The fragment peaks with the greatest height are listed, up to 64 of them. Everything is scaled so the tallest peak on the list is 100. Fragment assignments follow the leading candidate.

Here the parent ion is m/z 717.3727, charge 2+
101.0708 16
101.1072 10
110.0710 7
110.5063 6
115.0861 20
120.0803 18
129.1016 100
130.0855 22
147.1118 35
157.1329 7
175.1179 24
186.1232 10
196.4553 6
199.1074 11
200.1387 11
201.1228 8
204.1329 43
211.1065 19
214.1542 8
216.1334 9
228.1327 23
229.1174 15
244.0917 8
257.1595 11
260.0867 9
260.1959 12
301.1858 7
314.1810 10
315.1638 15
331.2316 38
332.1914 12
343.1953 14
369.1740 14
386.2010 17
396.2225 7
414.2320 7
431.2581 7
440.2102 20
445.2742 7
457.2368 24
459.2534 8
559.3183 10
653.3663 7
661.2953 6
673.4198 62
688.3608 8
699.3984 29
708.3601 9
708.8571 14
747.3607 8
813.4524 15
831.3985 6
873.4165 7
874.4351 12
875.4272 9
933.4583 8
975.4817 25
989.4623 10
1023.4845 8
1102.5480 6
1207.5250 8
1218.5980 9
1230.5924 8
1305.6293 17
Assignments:
m/z 147.1118: y1 +K
m/z 204.1329: y2 +G
m/z 332.1914: y3 +Q
m/z 445.2742: y4 +L
m/z 559.3183: y5 +N
m/z 688.3608: y6 +E
m/z 874.4351: y7 +W
m/z 975.4817: y8 +T
m/z 1218.5980: y11 +SGV
m/z 1305.6293: y12 +S
m/z 216.1334: b2 +KS
m/z 459.2534: b5 +SGV
m/z 875.4272: b8 +TWE
m/z 989.4623: b9 +N
m/z 1102.5480: b10 +L
m/z 1230.5924: b11 +Q
m/z 129.1016: y1-H2O
m/z 130.0855: y1-NH3
m/z 186.1232: y2-H2O
m/z 314.1810: y3-H2O
m/z 315.1638: y3-NH3
m/z 199.1074: b2-NH3
m/z 101.1072: a1
m/z 431.2581: a5
m/z 708.3601: parent-H2O²⁺
m/z 708.8571: parent-NH3²⁺
m/z 101.0708: Imm-Q
Sequences that fit: {"KSSGVTWENLQGK": "very strong, 99%"}
PTMs: none | Molecular formula: C62H100N18O21 | Theoretical neutral mass: 1432.7310 Da | Precursor error: -0.1 ppm | Share of listed intensity explained: 46% | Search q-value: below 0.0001 | Residues whose order the peaks leave open: S3-V5

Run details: The analysed material came from Sparus aurata. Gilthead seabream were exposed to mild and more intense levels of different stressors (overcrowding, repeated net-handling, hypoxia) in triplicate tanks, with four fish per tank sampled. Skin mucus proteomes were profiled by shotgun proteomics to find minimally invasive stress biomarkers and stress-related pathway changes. The digesting enzyme was trypsin. The measurements were made on Q Exactive.